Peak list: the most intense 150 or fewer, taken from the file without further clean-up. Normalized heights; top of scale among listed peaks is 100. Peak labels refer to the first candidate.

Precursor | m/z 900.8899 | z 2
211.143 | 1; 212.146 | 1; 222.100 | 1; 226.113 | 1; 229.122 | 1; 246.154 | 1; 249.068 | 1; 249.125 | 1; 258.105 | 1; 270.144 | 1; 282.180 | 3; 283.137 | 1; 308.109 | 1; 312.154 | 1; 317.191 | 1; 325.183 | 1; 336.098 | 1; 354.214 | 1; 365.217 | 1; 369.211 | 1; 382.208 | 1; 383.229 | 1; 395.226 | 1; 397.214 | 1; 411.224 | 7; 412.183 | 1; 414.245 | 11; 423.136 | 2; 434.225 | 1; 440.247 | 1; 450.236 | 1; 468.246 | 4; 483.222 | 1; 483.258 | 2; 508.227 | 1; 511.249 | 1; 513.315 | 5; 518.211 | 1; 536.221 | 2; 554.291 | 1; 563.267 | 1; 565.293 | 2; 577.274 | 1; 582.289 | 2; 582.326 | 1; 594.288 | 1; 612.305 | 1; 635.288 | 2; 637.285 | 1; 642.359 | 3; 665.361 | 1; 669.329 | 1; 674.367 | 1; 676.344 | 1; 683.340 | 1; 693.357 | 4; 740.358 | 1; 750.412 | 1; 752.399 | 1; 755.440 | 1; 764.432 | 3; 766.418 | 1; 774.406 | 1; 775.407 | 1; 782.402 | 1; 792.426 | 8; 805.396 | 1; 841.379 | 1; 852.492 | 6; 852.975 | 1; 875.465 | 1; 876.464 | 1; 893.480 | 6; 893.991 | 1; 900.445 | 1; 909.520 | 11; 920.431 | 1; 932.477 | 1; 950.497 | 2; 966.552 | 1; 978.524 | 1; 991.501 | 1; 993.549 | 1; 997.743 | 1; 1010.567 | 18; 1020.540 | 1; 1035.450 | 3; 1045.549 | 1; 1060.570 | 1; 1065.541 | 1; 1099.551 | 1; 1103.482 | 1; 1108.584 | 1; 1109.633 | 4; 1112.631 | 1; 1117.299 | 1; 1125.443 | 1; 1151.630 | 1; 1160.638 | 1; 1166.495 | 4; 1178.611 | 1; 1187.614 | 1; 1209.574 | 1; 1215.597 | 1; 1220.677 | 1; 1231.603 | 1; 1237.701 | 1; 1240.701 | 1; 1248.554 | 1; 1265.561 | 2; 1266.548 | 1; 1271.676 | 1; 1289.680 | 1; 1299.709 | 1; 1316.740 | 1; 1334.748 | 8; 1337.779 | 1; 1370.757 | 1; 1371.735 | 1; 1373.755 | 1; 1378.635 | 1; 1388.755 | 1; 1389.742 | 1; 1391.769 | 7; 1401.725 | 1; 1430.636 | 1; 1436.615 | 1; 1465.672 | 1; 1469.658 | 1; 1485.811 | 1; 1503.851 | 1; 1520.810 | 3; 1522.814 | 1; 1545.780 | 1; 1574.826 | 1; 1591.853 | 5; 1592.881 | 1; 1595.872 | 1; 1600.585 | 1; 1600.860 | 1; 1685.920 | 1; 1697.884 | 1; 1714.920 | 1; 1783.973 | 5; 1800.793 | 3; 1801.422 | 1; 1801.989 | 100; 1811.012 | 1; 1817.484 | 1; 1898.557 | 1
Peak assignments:
308.109 a2
423.136 b3
434.225 y4
508.227 a4
518.211 b4-18
536.221 b4
563.267 y5
635.288 b5
676.344 y6
805.396 y7
920.431 y8
1035.450 y9
1166.495 y10
1265.561 y11
1378.635 y12
1465.672 y13
Best hit: C[+119.0041]LSLVMDDEIESEAK (low)
Measured neutral mass: 1799.765 Da

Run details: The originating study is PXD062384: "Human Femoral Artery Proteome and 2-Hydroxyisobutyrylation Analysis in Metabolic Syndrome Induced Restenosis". The sample is from Homo sapiens. enzyme=trypsin. Recorded on timsTOF Pro. Fragments with a clear isotope pattern were recalculated as singly charged ions.